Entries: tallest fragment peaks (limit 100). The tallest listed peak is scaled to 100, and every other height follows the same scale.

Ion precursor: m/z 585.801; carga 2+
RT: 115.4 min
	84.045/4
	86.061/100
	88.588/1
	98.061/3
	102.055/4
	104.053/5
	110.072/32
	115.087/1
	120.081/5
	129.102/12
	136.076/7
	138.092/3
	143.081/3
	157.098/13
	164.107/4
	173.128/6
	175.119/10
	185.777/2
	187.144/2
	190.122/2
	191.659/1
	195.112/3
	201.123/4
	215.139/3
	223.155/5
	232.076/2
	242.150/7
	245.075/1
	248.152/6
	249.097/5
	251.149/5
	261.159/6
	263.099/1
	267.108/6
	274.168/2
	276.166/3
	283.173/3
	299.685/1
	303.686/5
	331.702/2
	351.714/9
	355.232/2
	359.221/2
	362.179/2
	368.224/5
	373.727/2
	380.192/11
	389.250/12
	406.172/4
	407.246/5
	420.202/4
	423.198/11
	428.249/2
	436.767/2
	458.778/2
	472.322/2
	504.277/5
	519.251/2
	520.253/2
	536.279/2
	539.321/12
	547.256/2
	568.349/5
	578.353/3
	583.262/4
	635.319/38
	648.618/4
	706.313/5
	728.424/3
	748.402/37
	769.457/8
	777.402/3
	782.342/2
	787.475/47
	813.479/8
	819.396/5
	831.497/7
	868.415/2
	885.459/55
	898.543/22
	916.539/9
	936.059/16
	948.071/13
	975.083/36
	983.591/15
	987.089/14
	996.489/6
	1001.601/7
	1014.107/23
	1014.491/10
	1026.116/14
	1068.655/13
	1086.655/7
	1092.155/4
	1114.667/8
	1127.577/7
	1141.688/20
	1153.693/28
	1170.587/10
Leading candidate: (+43.01)-LEHIMDLTR (confidence 80%)
Neutral mass: 1169.587 Da
Ion assignments:
| m/z | ion |
|---|---|
| 84.045 | immonium E-H2O |
| 102.055 | immonium E |
| 104.053 | immonium M |
| 110.072 | immonium H |
| 129.102 | a1 |
| 157.098 | b1 |
| 175.119 | y1 |
| 276.166 | y2 |
| 362.179 | internal EHI-H2O |
| 380.192 | internal EHI |
| 389.250 | y3 |
| 423.198 | b3 |
| 504.277 | y4 |
| 536.279 | b4 |
| 635.319 | y5 |
| 748.402 | y6 |
| 782.342 | b6 |
| 885.459 | y7 |
| 996.489 | b8 |
| 1014.491 | y8 |
| 1170.587 | p |

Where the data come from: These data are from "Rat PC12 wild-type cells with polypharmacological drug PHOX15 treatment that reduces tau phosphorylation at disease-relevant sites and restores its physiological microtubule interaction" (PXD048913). The sample is from Rattus norvegicus. Enzymatic digestion was performed using trypsin. What were the spectra measured on? Q Exactive.